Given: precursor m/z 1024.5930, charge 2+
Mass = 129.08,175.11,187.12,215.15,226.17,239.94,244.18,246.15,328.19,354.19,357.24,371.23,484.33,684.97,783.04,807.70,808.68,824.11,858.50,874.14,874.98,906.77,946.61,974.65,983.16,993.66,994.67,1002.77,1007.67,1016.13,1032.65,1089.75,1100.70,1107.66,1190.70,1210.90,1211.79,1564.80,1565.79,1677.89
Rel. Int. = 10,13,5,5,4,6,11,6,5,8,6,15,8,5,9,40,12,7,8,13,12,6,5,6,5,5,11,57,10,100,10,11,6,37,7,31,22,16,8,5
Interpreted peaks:
1564.80,y13
371.23,b3
175.11,y1
783.04,y13(2+)
1565.79,y13 13C
484.33,b4
858.50,y7
354.19,b3-17
1190.70,b10
824.11,b14(2+)
1100.70,y9
684.97,y11(2+)
187.12,a2
1677.89,y14
215.15,b2
Match: TIRIPVHMIETINKLNR
Posterior probability: 0.99
PTMs: none | Matched intensity: 22% | Bonds covered: 8 of 16

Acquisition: Protein cleavage by trypsin. Fragmentation by HCD; spectra measured on Orbitrap Fusion. Fragments were measured at unit resolution, so match them within 0.5 m/z.